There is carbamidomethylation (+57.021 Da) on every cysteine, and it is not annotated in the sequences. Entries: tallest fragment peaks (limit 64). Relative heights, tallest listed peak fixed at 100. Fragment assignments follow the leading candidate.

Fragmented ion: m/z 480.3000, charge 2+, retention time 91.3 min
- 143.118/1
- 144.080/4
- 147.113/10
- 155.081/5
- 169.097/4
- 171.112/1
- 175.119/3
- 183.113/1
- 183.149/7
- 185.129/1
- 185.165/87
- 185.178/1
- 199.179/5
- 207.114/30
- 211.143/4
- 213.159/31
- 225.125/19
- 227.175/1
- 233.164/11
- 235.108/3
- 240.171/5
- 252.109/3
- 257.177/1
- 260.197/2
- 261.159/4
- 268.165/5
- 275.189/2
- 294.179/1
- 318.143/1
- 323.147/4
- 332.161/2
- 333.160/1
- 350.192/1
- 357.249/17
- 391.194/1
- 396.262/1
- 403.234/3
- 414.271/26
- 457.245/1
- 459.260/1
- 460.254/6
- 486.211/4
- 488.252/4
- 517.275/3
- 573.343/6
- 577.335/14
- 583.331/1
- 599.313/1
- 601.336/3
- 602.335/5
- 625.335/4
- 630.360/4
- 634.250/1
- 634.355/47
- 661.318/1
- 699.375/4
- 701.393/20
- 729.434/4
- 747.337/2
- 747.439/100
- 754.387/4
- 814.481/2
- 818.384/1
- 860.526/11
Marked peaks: int LG-CO 143.118, y1 147.113, int GP 155.081, int LG 171.112, int PI-CO 183.149, a2 185.165, int IL-CO 199.179, int PI 211.143, b2 213.159, int IL 227.175, y2 260.197, int GPI 268.165, int YGP 318.143, y3 357.249, int LGYG 391.194, y4-H2O 396.262, y4 414.271, y5 577.335, y6 634.355, y7 747.439, y8 860.526
Best match: VILGYGPIK
Assignment confidence: secure
Next best: none close
Molecular formula: C47H78N10O11 | Theoretical neutral mass: 958.5852 Da | Share of listed intensity explained: 67% | Cleavages seen: 8 of 8 | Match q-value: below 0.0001 | Protein: Uncharacterized protein (B9G79_05660, A0A1Z3N6I4) | Protein positions: 279-287 | Species: Bdellovibrio bacteriovorus | Measured neutral mass: 958.585 Da | Residues the ladder does not order: none
Likely interfering peptide: FLALENVR (2+, m/z 481.28): y1 175.119, b2 261.159, y4 517.275, y5 630.360, y6 701.393, y7 814.481

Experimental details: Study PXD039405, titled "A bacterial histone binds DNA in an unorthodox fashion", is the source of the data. Sample conditions: organism: Bdellovibrio bacteriovorus; material: cells; extract: whole cell extract; method: Q Exactive, HCD, 120 min gradient. The peptides come from proteins digested with trypsin. Spectra were acquired by HCD fragmentation.